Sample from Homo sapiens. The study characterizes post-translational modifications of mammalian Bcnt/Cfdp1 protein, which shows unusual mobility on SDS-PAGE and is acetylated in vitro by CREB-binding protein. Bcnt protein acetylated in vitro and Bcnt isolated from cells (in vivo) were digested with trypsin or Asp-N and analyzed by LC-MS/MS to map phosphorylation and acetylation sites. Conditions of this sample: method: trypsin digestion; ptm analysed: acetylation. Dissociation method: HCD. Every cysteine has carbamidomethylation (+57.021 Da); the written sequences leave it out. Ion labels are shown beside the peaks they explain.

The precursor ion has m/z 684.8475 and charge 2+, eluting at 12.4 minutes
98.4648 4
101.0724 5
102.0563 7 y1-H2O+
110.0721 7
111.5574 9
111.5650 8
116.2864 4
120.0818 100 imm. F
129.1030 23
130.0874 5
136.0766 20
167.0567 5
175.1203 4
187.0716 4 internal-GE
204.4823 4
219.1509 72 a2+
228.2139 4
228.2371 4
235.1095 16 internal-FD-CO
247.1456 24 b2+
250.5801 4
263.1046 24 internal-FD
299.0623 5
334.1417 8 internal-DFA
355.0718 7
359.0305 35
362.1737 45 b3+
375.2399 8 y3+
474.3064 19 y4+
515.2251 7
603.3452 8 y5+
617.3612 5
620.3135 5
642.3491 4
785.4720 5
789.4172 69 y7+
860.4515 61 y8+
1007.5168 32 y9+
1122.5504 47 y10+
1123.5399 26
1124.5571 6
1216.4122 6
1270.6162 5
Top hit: VFDFAGEEVRVT
Estimated probability: 0.99
Other possibilities: none found
Modified residues: none; Intensity explained: 71%; Cleavages seen: 7 of 11; Protein: Craniofacial development protein 1 (CFDP1, Q9UEE9); Location: 168-179; Precursor neutral mass: 1367.680 Da; Residues whose order the peaks leave open: V1-F2, G6-E7, R10-T12